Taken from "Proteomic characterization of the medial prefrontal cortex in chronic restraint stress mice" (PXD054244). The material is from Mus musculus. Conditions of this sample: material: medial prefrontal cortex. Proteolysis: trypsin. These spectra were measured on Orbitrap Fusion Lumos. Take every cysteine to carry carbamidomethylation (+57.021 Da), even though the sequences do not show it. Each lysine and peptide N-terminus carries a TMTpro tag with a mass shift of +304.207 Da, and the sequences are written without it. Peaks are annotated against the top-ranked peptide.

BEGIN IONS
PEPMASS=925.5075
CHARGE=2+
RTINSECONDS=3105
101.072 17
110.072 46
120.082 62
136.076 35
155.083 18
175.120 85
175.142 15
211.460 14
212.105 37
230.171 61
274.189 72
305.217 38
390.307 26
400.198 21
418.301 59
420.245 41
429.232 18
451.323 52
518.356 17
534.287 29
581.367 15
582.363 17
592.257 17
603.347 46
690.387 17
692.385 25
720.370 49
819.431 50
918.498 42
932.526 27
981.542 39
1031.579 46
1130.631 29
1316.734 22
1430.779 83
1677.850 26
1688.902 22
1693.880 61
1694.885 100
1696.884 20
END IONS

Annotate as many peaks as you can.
{"y1": 175.120, "y2": 274.189, "y5": 603.347, "y8": 918.498, "y9": 1031.579, "y10": 1130.631, "y11": 1316.734, "y12": 1430.779, "b1": 420.245, "b2": 534.287, "b3": 720.370, "b4": 819.431, "b5": 932.526, "a3": 692.385, "internal-NWV": 400.198, "tag ion": 305.217}

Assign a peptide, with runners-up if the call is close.
1. DNWVLSVEISEVR (prob. 99%)

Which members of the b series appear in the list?
b1, b2, b3, b4 and b5.